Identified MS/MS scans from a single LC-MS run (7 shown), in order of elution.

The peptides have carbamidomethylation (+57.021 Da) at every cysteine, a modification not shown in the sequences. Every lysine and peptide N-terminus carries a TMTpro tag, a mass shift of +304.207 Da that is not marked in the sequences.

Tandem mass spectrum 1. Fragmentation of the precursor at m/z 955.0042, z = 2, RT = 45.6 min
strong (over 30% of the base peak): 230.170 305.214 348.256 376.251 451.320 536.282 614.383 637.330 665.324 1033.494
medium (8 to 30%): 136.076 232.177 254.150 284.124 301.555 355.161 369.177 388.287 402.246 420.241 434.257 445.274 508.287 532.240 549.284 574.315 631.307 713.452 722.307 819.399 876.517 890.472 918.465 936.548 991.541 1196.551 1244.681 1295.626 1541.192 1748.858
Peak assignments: 136.076 -> imm Y, 254.150 -> internal PGV, 284.124 -> internal EPG, 305.214 -> intact tag, 348.256 -> a1, 369.177 -> internal PGVD, 376.251 -> b1, 451.320 -> y1, 508.287 -> a2, 532.240 -> internal PGVDY, 536.282 -> b2, 574.315 -> y7^2+, 614.383 -> y2, 631.307 -> internal PGVDYV, 637.330 -> a3, 665.324 -> b3, 713.452 -> y3, 819.399 -> b5, 876.517 -> y4, 890.472 -> a6, 918.465 -> b6, 991.541 -> y5, 1033.494 -> b7, 1196.551 -> b8, 1244.681 -> y8, 1295.626 -> b9
Proposed sequence: ACEPGVDYVYK (confidence 0.99)
Explained intensity: 80%

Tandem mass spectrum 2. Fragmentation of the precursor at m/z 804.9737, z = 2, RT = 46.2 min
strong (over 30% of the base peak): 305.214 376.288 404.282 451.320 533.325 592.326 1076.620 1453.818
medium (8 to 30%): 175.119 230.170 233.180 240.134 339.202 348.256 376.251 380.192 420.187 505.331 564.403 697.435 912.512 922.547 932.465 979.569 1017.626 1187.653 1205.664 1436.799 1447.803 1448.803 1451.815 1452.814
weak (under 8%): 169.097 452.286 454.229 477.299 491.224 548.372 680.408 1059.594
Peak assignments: 169.097 -> internal AP, 175.119 -> y1, 240.134 -> internal APA, 305.214 -> intact tag, 339.202 -> internal PAAV, 376.288 -> a1, 380.192 -> internal PGPGA, 404.282 -> b1, 452.286 -> internal PAAVL, 505.331 -> a2, 533.325 -> b2, 680.408 -> y7-17, 697.435 -> y7, 912.512 -> b7, 922.547 -> y10, 979.569 -> y11, 1059.594 -> y12-17, 1076.620 -> y12, 1187.653 -> y13-18, 1205.664 -> y13
Proposed sequence: VEPGPGAPAAVLAR (confidence 0.90)
Explained intensity: 58% | From protein: MAP7 domain-containing protein 1 (Map7d1, A0A8I5ZM56)

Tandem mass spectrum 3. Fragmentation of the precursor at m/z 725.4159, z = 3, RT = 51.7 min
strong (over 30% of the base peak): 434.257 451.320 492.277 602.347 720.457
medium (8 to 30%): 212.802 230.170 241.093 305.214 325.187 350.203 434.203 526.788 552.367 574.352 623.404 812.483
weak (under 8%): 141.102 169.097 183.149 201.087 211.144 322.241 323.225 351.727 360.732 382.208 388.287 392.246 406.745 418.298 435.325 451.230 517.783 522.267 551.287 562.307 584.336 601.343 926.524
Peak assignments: 141.102 -> internal PA-28, 169.097 -> internal PA, 183.149 -> internal PL-28, 201.087 -> internal AE, 211.144 -> internal PL, 305.214 -> intact tag, 325.187 -> internal PLN, 351.727 -> y4-18^2+, 360.732 -> y4^2+, 382.208 -> internal PLNG, 434.257 -> b1, 451.320 -> y1, 552.367 -> y2, 574.352 -> a3, 584.336 -> b3-18, 602.347 -> b3, 623.404 -> y3, 720.457 -> y4, 812.483 -> b5, 926.524 -> b6
Proposed sequence: EPAPLNGSAAELPATK (confidence 0.99)
Explained intensity: 70% | From protein: Paralemmin-1 (Palm, Q920Q0)

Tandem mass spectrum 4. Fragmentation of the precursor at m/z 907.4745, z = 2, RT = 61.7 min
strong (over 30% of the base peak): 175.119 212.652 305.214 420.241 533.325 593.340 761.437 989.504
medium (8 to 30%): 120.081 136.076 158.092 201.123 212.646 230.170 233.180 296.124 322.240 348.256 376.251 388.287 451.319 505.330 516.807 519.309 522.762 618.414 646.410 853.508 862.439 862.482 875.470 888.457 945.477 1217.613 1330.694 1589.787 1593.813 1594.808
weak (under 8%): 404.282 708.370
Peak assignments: 120.081 -> imm F, 158.092 -> y1-17, 175.119 -> y1, 201.123 -> internal TV, 305.214 -> intact tag, 420.241 -> b1, 505.330 -> a2, 533.325 -> b2, 593.340 -> y5, 618.414 -> a3, 646.410 -> b3, 708.370 -> y6, 761.437 -> b4, 862.482 -> b5, 875.470 -> precursor-64^2+, 888.457 -> y8-64, 989.504 -> y9-64, 1217.613 -> y11-64, 1330.694 -> y12-64
Proposed sequence: DIIDTPM[+15.9949]DFATVR (confidence 0.90)
Explained intensity: 59%

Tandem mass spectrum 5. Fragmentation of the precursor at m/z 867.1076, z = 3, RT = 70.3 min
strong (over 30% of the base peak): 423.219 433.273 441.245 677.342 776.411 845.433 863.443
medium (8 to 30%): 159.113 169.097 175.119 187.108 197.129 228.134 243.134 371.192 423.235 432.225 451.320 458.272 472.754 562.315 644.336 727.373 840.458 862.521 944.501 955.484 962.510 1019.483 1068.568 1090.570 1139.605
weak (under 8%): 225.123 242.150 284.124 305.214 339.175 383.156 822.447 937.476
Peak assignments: 159.113 -> internal VS-28, 169.097 -> internal VS-18, 175.119 -> y1, 187.108 -> internal VS, 225.123 -> internal LE-18, 228.134 -> internal VQ, 242.150 -> internal QL, 243.134 -> internal LE, 305.214 -> intact tag, 371.192 -> internal QLE, 433.273 -> b1, 458.272 -> y4-64, 562.315 -> b2, 644.336 -> y6-64, 677.342 -> b3, 776.411 -> b4, 845.433 -> b5-18, 863.443 -> b5, 944.501 -> b6-18, 962.510 -> b6, 1019.483 -> y9-64, 1090.570 -> b7
Proposed sequence: QEDVSVQLEALDIM[+15.9949]ADM[+15.9949]LSR (confidence 0.90)
Explained intensity: 66% | From protein: Cullin-associated NEDD8-dissociated protein 1 (Cand1, P97536)

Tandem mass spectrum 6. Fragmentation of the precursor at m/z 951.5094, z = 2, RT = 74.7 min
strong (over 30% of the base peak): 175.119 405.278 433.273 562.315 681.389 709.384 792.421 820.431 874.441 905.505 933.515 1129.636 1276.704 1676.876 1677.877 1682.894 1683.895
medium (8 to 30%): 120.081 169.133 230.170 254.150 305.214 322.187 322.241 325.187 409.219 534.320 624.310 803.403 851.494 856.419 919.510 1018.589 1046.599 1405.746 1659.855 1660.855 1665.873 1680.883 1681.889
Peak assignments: 120.081 -> imm F, 175.119 -> y1, 254.150 -> internal PVG, 305.214 -> intact tag, 322.187 -> y2, 325.187 -> internal PVGA, 405.278 -> a1, 409.219 -> y3, 433.273 -> b1, 534.320 -> a2, 562.315 -> b2, 624.310 -> y6, 681.389 -> a3, 709.384 -> b3, 792.421 -> b4-64, 803.403 -> y8-17, 820.431 -> y8, 856.419 -> b4, 905.505 -> b5-64, 919.510 -> precursor-64^2+, 933.515 -> y9, 1018.589 -> b6-64, 1046.599 -> y10, 1129.636 -> y11-64, 1276.704 -> y12-64, 1405.746 -> y13-64
Proposed sequence: QEFM[+15.9949]ILPVGASSFR (confidence 0.99)
Explained intensity: 65%

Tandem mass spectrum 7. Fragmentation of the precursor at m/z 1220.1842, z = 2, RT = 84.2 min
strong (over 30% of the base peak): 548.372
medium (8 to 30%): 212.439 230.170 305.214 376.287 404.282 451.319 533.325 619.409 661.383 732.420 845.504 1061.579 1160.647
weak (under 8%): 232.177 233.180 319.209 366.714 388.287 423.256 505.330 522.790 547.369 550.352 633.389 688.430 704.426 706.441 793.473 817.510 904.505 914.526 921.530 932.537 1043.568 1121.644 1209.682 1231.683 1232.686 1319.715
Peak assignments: 305.214 -> intact tag, 376.287 -> a1, 404.282 -> b1, 451.319 -> y1, 505.330 -> a2, 533.325 -> b2, 548.372 -> y2, 619.409 -> y3, 633.389 -> a3, 661.383 -> b3, 688.430 -> y4-18, 704.426 -> a4, 706.441 -> y4, 732.420 -> b4, 793.473 -> y5, 817.510 -> a5, 845.504 -> b5, 904.505 -> y6-17, 914.526 -> b6-18, 921.530 -> y6, 932.537 -> b6, 1043.568 -> b7-18, 1061.579 -> b7, 1121.644 -> y8, 1160.647 -> b8, 1231.683 -> b9, 1232.686 -> b9 iso1
Proposed sequence: VEQALSEVASSLQSSAPK (confidence 0.99)
Explained intensity: 88% | From protein: Tetratricopeptide repeat protein 7B (Ttc7b, A0A8I6A7F1)

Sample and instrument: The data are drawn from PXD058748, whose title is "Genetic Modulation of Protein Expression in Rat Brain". Sampled organism(s): Rattus norvegicus. Sample conditions: material: whole brain. Protein digestion was performed with trypsin. Fragmentation: HCD; instrument: Orbitrap Fusion.